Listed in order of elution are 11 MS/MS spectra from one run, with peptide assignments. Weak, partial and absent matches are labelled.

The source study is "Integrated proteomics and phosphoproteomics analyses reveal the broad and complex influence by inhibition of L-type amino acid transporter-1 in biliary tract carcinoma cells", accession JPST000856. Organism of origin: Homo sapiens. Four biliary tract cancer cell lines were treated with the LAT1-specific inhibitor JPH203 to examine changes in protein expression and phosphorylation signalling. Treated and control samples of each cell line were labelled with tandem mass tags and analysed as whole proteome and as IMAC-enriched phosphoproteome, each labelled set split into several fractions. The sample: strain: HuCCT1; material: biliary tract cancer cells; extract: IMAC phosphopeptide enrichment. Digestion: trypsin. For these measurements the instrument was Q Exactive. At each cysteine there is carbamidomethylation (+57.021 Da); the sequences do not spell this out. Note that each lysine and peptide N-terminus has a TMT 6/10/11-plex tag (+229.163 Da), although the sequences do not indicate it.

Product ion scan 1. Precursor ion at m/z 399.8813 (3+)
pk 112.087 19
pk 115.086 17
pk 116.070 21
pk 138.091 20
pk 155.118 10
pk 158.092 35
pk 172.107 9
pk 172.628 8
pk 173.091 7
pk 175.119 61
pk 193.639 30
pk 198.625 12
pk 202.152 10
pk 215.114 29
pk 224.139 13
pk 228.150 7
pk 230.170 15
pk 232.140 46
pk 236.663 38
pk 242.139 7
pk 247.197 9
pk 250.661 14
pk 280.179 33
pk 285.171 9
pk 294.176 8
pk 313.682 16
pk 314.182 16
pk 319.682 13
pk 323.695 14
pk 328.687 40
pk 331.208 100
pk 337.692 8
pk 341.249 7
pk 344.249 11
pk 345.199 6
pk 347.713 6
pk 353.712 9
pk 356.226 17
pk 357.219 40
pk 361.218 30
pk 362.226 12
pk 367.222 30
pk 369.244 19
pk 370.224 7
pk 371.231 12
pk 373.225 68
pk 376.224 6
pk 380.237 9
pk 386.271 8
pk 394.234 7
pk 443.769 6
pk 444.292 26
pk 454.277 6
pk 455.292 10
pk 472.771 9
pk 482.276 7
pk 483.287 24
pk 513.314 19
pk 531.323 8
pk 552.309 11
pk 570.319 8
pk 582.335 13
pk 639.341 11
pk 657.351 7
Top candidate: RNSS[+79.9663]IVGR
Confidence in the match: 85%
Could also be: RNS[+79.9663]SIVGR [10%]
Fragment matches (best match):
| m/z | ion |
|---|---|
| 175.119 | y1 |
| 232.140 | y2 |
| 331.208 | y3 |
| 444.292 | y4 |
| 386.271 | b1 |
| 193.639 | b1++ |
| 250.661 | b2++ |
| 294.176 | b3++ |
| 158.092 | y1-NH3 |
| 215.114 | y2-NH3 |
| 314.182 | y3-NH3 |
| 513.314 | y5-H3PO4 |
| 483.287 | b2-NH3 |
| 570.319 | b3-NH3 |
| 285.171 | b3-H2O++ |
| 328.687 | b4-H3PO4++ |
| 367.222 | p-H3PO4+++ |
| 112.087 | immonium R-NH3 |
| 230.170 | tag ion |

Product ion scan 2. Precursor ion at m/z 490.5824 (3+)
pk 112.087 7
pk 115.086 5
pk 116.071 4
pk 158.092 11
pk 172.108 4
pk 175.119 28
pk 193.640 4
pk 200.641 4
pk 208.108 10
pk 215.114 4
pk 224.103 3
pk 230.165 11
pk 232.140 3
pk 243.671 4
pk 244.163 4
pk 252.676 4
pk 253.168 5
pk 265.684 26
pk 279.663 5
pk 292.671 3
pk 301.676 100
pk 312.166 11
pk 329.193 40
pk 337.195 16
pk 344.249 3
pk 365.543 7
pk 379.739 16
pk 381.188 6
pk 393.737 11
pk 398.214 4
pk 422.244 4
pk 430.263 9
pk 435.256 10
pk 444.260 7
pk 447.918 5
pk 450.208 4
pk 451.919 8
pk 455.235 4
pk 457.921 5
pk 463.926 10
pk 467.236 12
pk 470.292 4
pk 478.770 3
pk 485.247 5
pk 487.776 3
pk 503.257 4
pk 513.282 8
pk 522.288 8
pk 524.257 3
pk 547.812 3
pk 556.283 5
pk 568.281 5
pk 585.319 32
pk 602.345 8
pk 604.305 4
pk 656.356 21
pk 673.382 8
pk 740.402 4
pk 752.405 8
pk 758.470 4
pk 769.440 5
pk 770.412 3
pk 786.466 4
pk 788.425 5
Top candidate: RTDALTSS[+79.9663]PGR
Confidence in the match: 70%
Could also be: RTDALT[+79.9663]SSPGR [20%]
Fragment matches (best match):
| m/z | ion |
|---|---|
| 175.119 | y1 |
| 232.140 | y2 |
| 329.193 | y3 |
| 193.640 | b1++ |
| 244.163 | b2++ |
| 602.345 | b3 |
| 301.676 | b3++ |
| 673.382 | b4 |
| 337.195 | b4++ |
| 786.466 | b5 |
| 393.737 | b5++ |
| 444.260 | b6++ |
| 487.776 | b7++ |
| 158.092 | y1-NH3 |
| 215.114 | y2-NH3 |
| 312.166 | y3-NH3 |
| 398.214 | y4-H3PO4 |
| 485.247 | y5-H3PO4 |
| 770.412 | y8-H3PO4 |
| 470.292 | b2-NH3 |
| 585.319 | b3-NH3 |
| 292.671 | b3-H2O++ |
| 656.356 | b4-NH3 |
| 769.440 | b5-NH3 |
| 435.256 | b6-H2O++ |
| 478.770 | b7-H2O++ |
| 522.288 | b8-H3PO4++ |
| 758.470 | a5 |
| 457.921 | p-H3PO4+++ |
| 112.087 | immonium R-NH3 |

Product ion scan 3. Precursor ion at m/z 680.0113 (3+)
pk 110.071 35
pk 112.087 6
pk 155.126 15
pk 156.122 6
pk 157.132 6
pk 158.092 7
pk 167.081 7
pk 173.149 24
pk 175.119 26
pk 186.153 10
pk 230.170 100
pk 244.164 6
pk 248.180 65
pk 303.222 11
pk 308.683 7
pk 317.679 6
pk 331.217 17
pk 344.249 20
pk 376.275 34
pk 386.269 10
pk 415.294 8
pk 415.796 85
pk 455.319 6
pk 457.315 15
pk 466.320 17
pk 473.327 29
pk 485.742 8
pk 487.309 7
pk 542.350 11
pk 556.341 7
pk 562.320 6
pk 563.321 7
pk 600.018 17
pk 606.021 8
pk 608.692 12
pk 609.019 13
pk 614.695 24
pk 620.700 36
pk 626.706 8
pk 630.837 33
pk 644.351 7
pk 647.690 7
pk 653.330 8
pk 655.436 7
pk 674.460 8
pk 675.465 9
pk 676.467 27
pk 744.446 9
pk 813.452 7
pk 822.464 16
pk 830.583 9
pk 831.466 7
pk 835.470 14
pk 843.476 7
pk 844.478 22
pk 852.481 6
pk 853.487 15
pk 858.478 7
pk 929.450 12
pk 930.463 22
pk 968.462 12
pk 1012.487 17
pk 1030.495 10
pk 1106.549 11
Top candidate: RTS[+79.9663]EEDT[+79.9663]PKK
Confidence in the match: 80%
Could also be: RT[+79.9663]SEEDT[+79.9663]PKK [10%]
Fragment matches (best match):
| m/z | ion |
|---|---|
| 376.275 | y1 |
| 830.583 | y3 |
| 415.796 | y3++ |
| 386.269 | b1 |
| 487.309 | b2 |
| 244.164 | b2++ |
| 457.315 | y4-H3PO4++ |
| 556.341 | b3-H3PO4 |
| 929.450 | b6-H3PO4 |
| 112.087 | immonium R-NH3 |
| 230.170 | tag ion |

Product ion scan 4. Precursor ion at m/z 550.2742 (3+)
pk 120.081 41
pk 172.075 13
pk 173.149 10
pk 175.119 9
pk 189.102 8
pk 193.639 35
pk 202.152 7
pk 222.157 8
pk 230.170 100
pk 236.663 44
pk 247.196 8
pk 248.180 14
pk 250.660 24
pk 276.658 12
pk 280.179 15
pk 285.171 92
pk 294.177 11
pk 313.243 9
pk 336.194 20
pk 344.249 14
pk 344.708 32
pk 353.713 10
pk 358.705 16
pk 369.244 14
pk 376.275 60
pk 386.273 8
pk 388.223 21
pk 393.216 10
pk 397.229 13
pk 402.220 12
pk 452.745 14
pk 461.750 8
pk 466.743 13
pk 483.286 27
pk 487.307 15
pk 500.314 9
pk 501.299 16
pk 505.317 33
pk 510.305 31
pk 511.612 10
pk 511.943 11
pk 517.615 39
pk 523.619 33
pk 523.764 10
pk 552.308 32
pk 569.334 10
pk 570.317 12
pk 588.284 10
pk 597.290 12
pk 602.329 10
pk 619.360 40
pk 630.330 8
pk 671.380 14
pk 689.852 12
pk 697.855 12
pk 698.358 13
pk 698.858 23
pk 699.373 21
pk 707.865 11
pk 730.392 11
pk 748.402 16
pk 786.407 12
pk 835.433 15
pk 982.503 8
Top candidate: RNS[+79.9663]FSENEK
Confidence in the match: 99%
Fragment matches:
| m/z | ion |
|---|---|
| 376.275 | y1 |
| 505.317 | y2 |
| 619.360 | y3 |
| 748.402 | y4 |
| 835.433 | y5 |
| 982.503 | y6 |
| 386.273 | b1 |
| 193.639 | b1++ |
| 500.314 | b2 |
| 250.660 | b2++ |
| 487.307 | y2-H2O |
| 602.329 | y3-NH3 |
| 730.392 | y4-H2O |
| 483.286 | b2-NH3 |
| 569.334 | b3-H3PO4 |
| 285.171 | b3-H3PO4++ |
| 358.705 | b4-H3PO4++ |
| 402.220 | b5-H3PO4++ |
| 466.743 | b6-H3PO4++ |
| 523.764 | b7-H3PO4++ |
| 588.284 | b8-H3PO4++ |
| 517.615 | p-H3PO4+++ |
| 120.081 | immonium F |
| 230.170 | tag ion |

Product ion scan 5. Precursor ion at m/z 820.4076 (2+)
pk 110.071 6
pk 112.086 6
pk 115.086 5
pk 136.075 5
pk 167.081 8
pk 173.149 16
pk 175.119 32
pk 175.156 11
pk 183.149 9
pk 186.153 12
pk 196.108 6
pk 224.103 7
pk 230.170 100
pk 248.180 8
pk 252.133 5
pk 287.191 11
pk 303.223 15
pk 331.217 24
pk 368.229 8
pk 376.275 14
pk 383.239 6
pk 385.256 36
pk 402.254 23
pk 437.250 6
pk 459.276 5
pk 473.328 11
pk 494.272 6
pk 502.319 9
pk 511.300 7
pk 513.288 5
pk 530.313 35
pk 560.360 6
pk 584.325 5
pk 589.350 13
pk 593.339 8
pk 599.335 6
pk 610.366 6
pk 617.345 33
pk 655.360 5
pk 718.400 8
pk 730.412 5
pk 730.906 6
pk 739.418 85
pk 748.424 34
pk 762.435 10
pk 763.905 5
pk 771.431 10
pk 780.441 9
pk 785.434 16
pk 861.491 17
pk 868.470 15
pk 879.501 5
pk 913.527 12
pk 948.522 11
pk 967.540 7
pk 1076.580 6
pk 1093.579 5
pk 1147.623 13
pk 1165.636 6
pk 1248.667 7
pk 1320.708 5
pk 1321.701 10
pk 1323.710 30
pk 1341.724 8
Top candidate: TAQSPAM[+15.9949]VGS[+79.9663]PIR
Confidence in the match: 99%
Fragment matches:
| m/z | ion |
|---|---|
| 175.119 | y1 |
| 385.256 | y3 |
| 331.217 | b1 |
| 402.254 | b2 |
| 530.313 | b3 |
| 617.345 | b4 |
| 785.434 | b6 |
| 368.229 | y3-NH3 |
| 511.300 | y5-H3PO4 |
| 610.366 | y6-H3PO4 |
| 513.288 | b3-NH3 |
| 599.335 | b4-H2O |
| 868.470 | b7-CH4SO |
| 967.540 | b8-CH4SO |
| 303.223 | a1 |
| 502.319 | a3 |
| 589.350 | a4 |
| 112.086 | immonium R-NH3 |
| 230.170 | tag ion |

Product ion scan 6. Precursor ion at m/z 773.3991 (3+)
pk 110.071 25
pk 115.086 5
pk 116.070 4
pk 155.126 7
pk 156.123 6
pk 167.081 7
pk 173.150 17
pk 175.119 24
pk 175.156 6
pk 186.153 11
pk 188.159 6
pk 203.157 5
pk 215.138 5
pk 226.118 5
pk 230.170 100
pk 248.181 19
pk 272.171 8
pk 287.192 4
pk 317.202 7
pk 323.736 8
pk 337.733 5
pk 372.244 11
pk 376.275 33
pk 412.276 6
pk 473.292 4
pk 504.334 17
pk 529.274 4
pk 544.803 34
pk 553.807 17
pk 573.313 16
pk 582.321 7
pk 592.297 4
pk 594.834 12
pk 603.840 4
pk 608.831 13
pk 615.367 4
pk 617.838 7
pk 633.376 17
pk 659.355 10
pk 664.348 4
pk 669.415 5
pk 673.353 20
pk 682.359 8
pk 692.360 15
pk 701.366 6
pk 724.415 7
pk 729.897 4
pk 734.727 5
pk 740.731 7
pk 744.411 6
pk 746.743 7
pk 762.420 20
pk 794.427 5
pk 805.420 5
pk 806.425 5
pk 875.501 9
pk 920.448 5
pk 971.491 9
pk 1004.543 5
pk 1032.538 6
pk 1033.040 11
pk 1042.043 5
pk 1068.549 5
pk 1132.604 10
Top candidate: SKS[+79.9663]TEDGAELEEQK
Confidence in the match: 85%
Could also be: SKST[+79.9663]EDGAELEEQK [10%]
Fragment matches (best match):
| m/z | ion |
|---|---|
| 376.275 | y1 |
| 504.334 | y2 |
| 633.376 | y3 |
| 762.420 | y4 |
| 875.501 | y5 |
| 1004.543 | y6 |
| 1132.604 | y8 |
| 317.202 | b1 |
| 337.733 | b2++ |
| 615.367 | y3-H2O |
| 744.411 | y4-H2O |
| 372.244 | b3-H3PO4++ |
| 544.803 | b6-H3PO4++ |
| 573.313 | b7-H3PO4++ |
| 608.831 | b8-H3PO4++ |
| 673.353 | b9-H3PO4++ |
| 729.897 | b10-H3PO4++ |
| 740.731 | p-H3PO4+++ |
| 230.170 | tag ion |

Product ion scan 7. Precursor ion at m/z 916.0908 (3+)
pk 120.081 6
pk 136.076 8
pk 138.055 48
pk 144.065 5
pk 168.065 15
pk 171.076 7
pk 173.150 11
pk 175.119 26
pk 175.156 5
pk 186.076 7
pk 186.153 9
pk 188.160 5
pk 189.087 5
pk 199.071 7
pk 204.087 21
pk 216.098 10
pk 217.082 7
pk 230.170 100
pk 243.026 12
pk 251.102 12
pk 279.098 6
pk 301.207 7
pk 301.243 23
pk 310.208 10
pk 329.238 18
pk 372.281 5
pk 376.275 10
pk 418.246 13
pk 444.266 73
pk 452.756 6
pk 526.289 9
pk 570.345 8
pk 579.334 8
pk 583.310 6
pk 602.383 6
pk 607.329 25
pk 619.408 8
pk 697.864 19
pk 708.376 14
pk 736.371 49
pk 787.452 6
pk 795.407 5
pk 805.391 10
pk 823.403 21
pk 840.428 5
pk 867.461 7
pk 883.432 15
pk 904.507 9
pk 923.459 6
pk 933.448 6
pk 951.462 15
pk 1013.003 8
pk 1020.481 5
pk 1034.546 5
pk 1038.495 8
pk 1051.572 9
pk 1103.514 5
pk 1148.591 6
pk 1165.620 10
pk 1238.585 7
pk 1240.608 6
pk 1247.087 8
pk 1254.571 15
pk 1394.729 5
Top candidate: VDYESQSTDTQNFS[+79.9663]SESKR
Confidence in the match: 80%
Could also be: VDYESQSTDTQNFSS[+79.9663]ESKR [20%]
Fragment matches (best match):
| m/z | ion |
|---|---|
| 175.119 | y1 |
| 619.408 | y3 |
| 310.208 | y3++ |
| 418.246 | y5++ |
| 329.238 | b1 |
| 444.266 | b2 |
| 607.329 | b3 |
| 736.371 | b4 |
| 823.403 | b5 |
| 951.462 | b6 |
| 1038.495 | b7 |
| 1254.571 | b9 |
| 602.383 | y3-NH3 |
| 904.507 | y6-H3PO4 |
| 452.756 | y6-H3PO4++ |
| 1051.572 | y7-H3PO4 |
| 526.289 | y7-H3PO4++ |
| 1165.620 | y8-H3PO4 |
| 583.310 | y8-H3PO4++ |
| 1394.729 | y10-H3PO4 |
| 697.864 | y10-H3PO4++ |
| 805.391 | b5-H2O |
| 933.448 | b6-H2O |
| 1020.481 | b7-H2O |
| 301.243 | a1 |
| 579.334 | a3 |
| 708.376 | a4 |
| 795.407 | a5 |
| 883.432 | p-H3PO4+++ |
| 171.076 | ST-H2O internal |
| 189.087 | ST internal |
| 199.071 | ES-H2O internal |
| 216.098 | SQ internal |
| 217.082 | ES internal |
| 251.102 | DY-CO internal |
| 279.098 | DY internal |
| 120.081 | immonium F |
| 136.076 | immonium Y |
| 230.170 | tag ion |

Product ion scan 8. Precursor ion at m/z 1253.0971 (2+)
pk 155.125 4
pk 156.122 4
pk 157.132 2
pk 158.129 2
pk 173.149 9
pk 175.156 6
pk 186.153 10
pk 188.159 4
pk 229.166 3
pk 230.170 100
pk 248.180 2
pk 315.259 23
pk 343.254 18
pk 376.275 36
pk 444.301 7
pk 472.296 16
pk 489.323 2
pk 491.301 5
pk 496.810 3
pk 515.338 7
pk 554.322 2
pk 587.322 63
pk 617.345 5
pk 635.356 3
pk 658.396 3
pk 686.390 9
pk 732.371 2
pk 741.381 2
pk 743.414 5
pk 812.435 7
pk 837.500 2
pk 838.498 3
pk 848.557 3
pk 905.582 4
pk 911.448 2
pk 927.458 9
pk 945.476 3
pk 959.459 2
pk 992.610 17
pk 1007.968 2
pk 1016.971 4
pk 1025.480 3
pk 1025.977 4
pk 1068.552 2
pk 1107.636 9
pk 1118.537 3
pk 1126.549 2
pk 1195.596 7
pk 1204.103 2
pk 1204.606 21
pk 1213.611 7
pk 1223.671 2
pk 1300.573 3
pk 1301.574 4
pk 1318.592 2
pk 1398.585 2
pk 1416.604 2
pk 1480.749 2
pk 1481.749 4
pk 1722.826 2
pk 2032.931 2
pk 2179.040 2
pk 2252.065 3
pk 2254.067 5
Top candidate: IEDVGS[+79.9663]DEEDDSGKDK
Confidence in the match: 99%
Fragment matches:
| m/z | ion |
|---|---|
| 376.275 | y1 |
| 491.301 | y2 |
| 848.557 | y3 |
| 905.582 | y4 |
| 992.610 | y5 |
| 1107.636 | y6 |
| 1480.749 | y9 |
| 343.254 | b1 |
| 472.296 | b2 |
| 587.322 | b3 |
| 686.390 | b4 |
| 743.414 | b5 |
| 732.371 | y9-NH3++ |
| 812.435 | b6-H3PO4 |
| 927.458 | b7-H3PO4 |
| 1300.573 | b10-H3PO4 |
| 315.259 | a1 |
| 444.301 | a2 |
| 658.396 | a4 |
| 1204.103 | p-H3PO4++ |
| 617.345 | DSGK internal |
| 230.170 | tag ion |
| 1301.574 | b10-H3PO4 iso1 |
| 1481.749 | y9 iso1 |

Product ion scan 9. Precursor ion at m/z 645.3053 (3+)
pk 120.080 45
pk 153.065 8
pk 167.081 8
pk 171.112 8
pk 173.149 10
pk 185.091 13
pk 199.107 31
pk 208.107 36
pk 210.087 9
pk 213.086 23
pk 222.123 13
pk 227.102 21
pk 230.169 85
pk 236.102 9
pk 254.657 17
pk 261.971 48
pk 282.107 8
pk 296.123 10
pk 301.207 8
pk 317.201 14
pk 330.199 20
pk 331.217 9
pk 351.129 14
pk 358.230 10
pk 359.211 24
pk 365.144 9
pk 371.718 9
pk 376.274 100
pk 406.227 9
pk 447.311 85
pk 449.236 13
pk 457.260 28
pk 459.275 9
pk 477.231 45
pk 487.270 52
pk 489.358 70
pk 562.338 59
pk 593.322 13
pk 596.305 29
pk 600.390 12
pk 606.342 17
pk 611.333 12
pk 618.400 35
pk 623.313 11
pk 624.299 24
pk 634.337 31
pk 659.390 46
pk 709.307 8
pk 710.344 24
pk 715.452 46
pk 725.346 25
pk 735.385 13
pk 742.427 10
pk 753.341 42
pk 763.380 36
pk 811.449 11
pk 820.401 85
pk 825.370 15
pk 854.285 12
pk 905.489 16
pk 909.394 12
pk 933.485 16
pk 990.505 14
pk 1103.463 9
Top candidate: SCFESS[+79.9663]PDPELK
Confidence in the match: 70%
Could also be: SCFES[+79.9663]SPDPELK [30%]
Fragment matches (best match):
| m/z | ion |
|---|---|
| 376.274 | y1 |
| 489.358 | y2 |
| 618.400 | y3 |
| 715.452 | y4 |
| 358.230 | y4++ |
| 317.201 | b1 |
| 477.231 | b2 |
| 624.299 | b3 |
| 753.341 | b4 |
| 600.390 | y3-H2O |
| 909.394 | b6-H3PO4 |
| 449.236 | a2 |
| 596.305 | a3 |
| 725.346 | a4 |
| 120.080 | immonium F |
| 230.169 | tag ion |

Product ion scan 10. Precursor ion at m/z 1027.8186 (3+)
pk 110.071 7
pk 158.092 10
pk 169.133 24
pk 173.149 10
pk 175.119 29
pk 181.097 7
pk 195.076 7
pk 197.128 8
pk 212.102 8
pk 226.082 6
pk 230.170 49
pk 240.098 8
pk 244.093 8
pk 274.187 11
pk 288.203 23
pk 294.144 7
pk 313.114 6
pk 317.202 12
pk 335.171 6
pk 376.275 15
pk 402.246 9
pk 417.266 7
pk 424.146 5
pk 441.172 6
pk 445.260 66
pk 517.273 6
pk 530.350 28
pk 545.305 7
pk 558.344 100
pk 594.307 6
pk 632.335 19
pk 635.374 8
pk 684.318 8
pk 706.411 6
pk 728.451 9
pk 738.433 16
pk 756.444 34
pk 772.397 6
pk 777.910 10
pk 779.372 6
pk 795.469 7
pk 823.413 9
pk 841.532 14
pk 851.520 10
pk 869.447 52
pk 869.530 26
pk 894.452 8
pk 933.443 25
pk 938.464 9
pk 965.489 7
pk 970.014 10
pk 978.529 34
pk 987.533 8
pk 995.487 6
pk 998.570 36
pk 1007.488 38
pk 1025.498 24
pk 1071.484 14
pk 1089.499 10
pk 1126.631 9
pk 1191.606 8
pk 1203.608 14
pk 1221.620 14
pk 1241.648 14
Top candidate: SQLPTLEQDGGTQNPVSS[+79.9663]PGM[+15.9949]SQELR
Confidence in the match: 80%
Could also be: SQLPTLEQDGGTQNPVS[+79.9663]SPGM[+15.9949]SQELR [20%]
Fragment matches (best match):
| m/z | ion |
|---|---|
| 175.119 | y1 |
| 288.203 | y2 |
| 545.305 | y4 |
| 632.335 | y5 |
| 779.372 | y6 |
| 933.443 | y8 |
| 317.202 | b1 |
| 445.260 | b2 |
| 558.344 | b3 |
| 756.444 | b5 |
| 869.530 | b6 |
| 998.570 | b7 |
| 1126.631 | b8 |
| 1241.648 | b9 |
| 158.092 | y1-NH3 |
| 772.397 | y7-CH4SO |
| 869.447 | y8-CH4SO |
| 1089.499 | y10-H3PO4 |
| 738.433 | b5-H2O |
| 851.520 | b6-H2O |
| 417.266 | a2 |
| 530.350 | a3 |
| 728.451 | a5 |
| 841.532 | a6 |
| 169.133 | PV-CO internal |
| 197.128 | PV internal |
| 212.102 | NP internal |
| 244.093 | QD internal |
| 684.318 | PTLEQD internal |
| 230.170 | tag ion |

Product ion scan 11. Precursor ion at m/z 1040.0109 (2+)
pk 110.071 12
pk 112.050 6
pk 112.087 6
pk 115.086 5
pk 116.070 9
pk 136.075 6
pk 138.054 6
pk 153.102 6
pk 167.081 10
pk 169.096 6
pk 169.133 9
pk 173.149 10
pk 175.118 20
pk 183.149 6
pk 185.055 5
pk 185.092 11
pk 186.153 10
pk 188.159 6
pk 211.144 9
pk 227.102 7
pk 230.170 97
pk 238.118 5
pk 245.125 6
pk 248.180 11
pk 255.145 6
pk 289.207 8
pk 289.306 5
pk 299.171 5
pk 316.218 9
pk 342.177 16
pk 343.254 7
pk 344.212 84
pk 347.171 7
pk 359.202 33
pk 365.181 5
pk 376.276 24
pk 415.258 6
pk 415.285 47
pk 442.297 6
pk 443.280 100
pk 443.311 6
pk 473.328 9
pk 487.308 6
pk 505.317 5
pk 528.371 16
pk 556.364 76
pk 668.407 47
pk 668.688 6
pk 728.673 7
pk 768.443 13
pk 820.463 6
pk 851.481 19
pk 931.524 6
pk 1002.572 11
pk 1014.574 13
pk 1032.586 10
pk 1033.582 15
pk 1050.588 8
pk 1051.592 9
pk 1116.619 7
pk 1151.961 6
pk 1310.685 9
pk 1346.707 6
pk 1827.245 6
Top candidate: NVIPDT[+79.9663]PPST[+79.9663]PLVPSR
Confidence in the match: 75%
Could also be: NVIPDT[+79.9663]PPS[+79.9663]TPLVPSR [20%]
Fragment matches (best match):
| m/z | ion |
|---|---|
| 175.118 | y1 |
| 359.202 | y3 |
| 668.407 | y6 |
| 344.212 | b1 |
| 443.280 | b2 |
| 556.364 | b3 |
| 768.443 | b5 |
| 245.125 | y2-NH3 |
| 342.177 | y3-NH3 |
| 1032.586 | y10-H3PO4 |
| 851.481 | b6-H3PO4 |
| 316.218 | a1 |
| 415.285 | a2 |
| 528.371 | a3 |
| 167.081 | PS-H2O internal |
| 183.149 | IP-CO internal |
| 185.092 | PS internal |
| 211.144 | IP internal |
| 112.087 | immonium R-NH3 |
| 230.170 | tag ion |